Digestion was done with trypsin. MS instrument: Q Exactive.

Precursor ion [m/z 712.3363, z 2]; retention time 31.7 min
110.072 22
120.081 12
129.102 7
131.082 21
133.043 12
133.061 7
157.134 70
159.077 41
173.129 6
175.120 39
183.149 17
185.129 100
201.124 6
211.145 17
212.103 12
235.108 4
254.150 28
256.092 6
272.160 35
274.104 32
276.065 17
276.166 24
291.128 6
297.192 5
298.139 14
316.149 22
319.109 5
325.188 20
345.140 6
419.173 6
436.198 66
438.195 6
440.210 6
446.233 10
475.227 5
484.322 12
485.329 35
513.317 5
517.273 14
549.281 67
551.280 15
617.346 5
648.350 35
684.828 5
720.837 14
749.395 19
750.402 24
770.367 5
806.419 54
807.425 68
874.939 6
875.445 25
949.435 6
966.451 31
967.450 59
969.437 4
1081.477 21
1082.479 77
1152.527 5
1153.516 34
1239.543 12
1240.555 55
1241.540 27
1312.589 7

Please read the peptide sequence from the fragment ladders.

The neutral mass of the precursor (m/z 712.3363, 2+) is 1422.658 Da.

The y ions, taken from the C-terminus, build up from water plus a proton (19.018):
y1 175.120: +156.102 = R
y2 276.166: +101.046 = T
y3 436.198: +160.032 = C(+57.02)
y4 549.281: +113.083 = L/I
y5 648.350: +99.069 = V
y6 749.395: +101.045 = T
y7 806.419: +57.024 = G
y8 966.451: +160.032 = C(+57.02)
y9 1081.477: +115.026 = D
y11 1239.543: +158.066 = possibly A + S, or G + T (order not shown)
Difference between MH+ and the last y ion: 184.12 = possibly A + L/I (order not shown)

b ladder from the N-terminus, baseline proton = 1.007:
b2 185.129: +184.122 = possibly A + L/I (order not shown)
b3 272.160: +87.031 = S

Across the two ladders, b 272.160 to the complement of y 1081.477: 71.04 = A

Together the steps give [gap 184.122]SADC(+57.02)GTVLC(+57.02)TR, with each open stretch written as its mass. L stands for leucine or isoleucine, which have the same mass.

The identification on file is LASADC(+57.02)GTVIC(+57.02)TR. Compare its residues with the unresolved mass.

LA weighs 184.121, for the gap of 184.122.
Whole peptide: calculated 1422.660 Da, measured 1422.658.

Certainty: 0.99
What each peak is: b(2) 185.129, a(2) 157.134, y(4) 549.281, y(3) 436.198, y(7) 806.419, internal-AS 159.077, y(1) 175.120, y(5) 648.350, b(3) 272.160, internal-SAD 274.104, y(8) 966.451, b(3)-H2O 254.150, y(2) 276.166, internal-AS-CO 131.082, y(9) 1081.477, b(4)-H2O 325.188, y(6) 749.395, internal-DC(+57.02) 276.065, y(11) 1239.543, immonium C(cam) 133.043, internal-ASAD 345.140, internal-TV 201.124, internal-SAD-H2O 256.092, b(5)-H2O 440.210, y(3)-NH3 419.173, internal-TV-CO 173.129, internal-C(+57.02)GT 319.109